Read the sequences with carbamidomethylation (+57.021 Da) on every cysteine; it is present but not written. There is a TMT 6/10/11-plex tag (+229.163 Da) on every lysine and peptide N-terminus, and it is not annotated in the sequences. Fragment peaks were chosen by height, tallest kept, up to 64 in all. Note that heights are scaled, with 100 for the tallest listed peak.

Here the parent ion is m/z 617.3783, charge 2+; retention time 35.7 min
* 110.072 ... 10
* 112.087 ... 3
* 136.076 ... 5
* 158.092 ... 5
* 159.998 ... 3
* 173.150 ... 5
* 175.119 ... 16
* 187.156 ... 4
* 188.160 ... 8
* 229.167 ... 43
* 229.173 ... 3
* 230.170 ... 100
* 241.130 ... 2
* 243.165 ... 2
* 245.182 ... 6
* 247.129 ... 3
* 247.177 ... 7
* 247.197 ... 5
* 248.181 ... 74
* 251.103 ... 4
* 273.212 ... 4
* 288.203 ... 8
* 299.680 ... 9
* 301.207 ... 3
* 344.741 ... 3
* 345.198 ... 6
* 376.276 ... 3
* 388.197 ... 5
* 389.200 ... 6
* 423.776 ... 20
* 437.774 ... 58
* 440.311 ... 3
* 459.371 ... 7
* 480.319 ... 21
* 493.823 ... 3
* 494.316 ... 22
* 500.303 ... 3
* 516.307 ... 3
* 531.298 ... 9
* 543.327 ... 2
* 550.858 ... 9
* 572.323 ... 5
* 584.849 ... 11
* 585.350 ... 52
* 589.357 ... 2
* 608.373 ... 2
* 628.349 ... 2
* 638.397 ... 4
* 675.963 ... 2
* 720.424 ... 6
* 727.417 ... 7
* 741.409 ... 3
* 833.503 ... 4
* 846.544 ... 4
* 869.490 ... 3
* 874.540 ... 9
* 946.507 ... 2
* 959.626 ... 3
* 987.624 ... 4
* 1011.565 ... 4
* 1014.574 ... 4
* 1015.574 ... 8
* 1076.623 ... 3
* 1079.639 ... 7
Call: KTGEIID
ID confidence: 0.80
Runners-up: n/a
Measured neutral mass: 1232.742 Da
Ions assigned: 230.170 [whole tag] | 437.774 [b4++] | 494.316 [b5++] | 550.858 [b6++] | 874.540 [b4] | 987.624 [b5] | 846.544 [a4] | 247.129 [y2] | 959.626 [a5] | 608.373 [prec-H2O++]

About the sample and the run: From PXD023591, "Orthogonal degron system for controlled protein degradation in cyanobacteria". The sample was sourced from Synechococcus elongatus PCC 7942 = FACHB-805. Sample details: strain: PCC 7942; method: TMT labelling, nanoLC-MS/MS Q Exactive HF-X, HCD DDA; mixed conditions: uninduced, 2 h induced, 4 h induced degron system (3 replicates each). Proteins were subjected to digestion with trypsin.